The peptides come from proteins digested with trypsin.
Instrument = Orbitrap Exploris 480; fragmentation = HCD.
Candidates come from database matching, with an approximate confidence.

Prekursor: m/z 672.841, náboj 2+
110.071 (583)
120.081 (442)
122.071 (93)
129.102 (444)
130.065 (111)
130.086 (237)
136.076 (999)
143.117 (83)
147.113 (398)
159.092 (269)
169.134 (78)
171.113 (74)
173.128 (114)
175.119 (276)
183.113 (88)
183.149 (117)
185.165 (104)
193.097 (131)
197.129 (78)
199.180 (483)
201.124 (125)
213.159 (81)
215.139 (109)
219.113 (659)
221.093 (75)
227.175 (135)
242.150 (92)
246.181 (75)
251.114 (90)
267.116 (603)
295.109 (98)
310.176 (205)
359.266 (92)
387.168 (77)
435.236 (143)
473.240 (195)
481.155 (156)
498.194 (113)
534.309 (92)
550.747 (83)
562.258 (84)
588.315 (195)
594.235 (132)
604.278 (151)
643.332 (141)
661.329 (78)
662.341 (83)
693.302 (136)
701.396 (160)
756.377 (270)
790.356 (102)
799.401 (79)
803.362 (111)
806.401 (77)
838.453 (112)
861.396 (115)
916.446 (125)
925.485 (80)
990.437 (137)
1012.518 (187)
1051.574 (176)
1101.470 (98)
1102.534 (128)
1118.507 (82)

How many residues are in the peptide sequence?
The peptide has 10 residues.

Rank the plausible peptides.
LLQEAWMYYK (0.90)

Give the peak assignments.
129.10 = y(1)-18 | 130.09 = y(1)-17 | 136.08 = immonium Y | 147.11 = y(1) | 159.09 = immonium W | 199.18 = a(2) | 227.18 = b(2) | 310.18 = y(2) | 387.17 = y(5)-17(2+) | 473.24 = y(3) | 550.75 = y(8)-18(2+) | 604.28 = y(4) | 790.36 = y(5) | 861.40 = y(6) | 990.44 = y(7) | 1101.47 = y(8)-17

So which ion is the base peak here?
You are looking at immonium Y at m/z 136.076, which corresponds to the immonium ion of tyrosine.

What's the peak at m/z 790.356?
Ion y(5) is the peak at m/z 790.356: the last 5 residues (WMYYK), charge 1+.